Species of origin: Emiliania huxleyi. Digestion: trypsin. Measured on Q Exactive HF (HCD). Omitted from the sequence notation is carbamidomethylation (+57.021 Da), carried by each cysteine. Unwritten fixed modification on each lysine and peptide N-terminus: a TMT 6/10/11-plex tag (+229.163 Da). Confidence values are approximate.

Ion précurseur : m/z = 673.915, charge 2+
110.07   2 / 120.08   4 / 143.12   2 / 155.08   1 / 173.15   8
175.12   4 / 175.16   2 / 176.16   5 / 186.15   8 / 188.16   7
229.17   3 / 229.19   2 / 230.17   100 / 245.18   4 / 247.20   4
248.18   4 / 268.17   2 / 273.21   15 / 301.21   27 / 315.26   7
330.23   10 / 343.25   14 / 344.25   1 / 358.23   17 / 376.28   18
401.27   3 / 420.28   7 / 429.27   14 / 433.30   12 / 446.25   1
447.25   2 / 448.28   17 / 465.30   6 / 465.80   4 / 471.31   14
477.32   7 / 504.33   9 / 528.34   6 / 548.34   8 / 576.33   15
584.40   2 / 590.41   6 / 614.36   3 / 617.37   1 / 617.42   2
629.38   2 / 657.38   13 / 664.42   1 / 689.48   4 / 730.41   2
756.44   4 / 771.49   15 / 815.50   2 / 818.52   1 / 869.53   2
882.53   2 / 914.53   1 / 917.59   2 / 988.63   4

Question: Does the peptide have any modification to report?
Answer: No modifications to list.

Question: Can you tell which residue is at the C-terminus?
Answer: K, lysine.

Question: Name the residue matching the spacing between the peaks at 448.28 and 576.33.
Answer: Taking the difference yields 128.05, in agreement with glutamine (Q), residue mass 128.06.

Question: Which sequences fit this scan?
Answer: AFQPGLAGK
Match confidence: confident, 99%
Alternative assignments: none found

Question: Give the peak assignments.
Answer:
376.28  y1
433.30  y2
504.33  y3
617.42  y4
771.49  y6
301.21  b1
448.28  b2
576.33  b3
730.41  b5
914.53  b7
882.53  y7-NH3
273.21  a1
420.28  a2
548.34  a3
268.17  int. PGL
120.08  immonium F
230.17  intact tag
Probable co-eluting peptide: QAVEVLTK, 2+, precursor 673.43. Ions: b2 429.27, y2 477.32, b3 528.34, y3 590.41, b4 657.38, y4 689.48, b5 756.44, y5 818.52, b6 869.53, y6 917.59, y7 988.63